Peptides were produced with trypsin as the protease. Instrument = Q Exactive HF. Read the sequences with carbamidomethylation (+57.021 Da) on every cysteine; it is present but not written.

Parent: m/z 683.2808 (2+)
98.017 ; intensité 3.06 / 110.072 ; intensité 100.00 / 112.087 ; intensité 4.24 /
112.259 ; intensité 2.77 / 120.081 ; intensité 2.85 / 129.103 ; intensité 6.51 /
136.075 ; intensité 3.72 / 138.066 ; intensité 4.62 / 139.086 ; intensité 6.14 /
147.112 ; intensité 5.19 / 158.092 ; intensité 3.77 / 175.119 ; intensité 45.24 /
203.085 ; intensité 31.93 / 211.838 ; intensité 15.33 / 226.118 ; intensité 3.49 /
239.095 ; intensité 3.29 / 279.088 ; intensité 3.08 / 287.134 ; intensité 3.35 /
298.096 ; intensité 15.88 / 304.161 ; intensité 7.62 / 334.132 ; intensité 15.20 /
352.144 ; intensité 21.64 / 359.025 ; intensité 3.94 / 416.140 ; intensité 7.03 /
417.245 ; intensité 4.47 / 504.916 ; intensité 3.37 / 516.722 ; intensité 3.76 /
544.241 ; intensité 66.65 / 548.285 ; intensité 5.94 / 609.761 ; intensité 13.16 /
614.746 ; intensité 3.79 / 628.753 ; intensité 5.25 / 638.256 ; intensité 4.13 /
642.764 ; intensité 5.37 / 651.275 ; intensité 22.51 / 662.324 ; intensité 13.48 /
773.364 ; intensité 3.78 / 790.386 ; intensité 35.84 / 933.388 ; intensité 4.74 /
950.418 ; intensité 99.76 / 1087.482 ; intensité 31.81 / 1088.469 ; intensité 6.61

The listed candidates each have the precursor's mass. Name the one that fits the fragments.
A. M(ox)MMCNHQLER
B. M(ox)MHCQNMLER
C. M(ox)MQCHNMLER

The answer is M(ox)MHCQNMLER, option B.

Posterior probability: 90%
Close rivals: MM(ox)HCQNMLER 10%
Fragment annotation, assuming the first: 110.072: imm. H, 112.087: imm. R-NH3, 158.092: y1-NH3, 175.119: y1, 287.134: y2-NH3, 298.096: int. HC, 304.161: y2, 352.144: b3-CH4SO, 416.140: b3, 417.245: y3, 544.241: y8 2+, 548.285: y4, 609.761: y9 2+, 662.324: y5, 773.364: y6-NH3, 790.386: y6, 933.388: y7-NH3, 950.418: y7, 1087.482: y8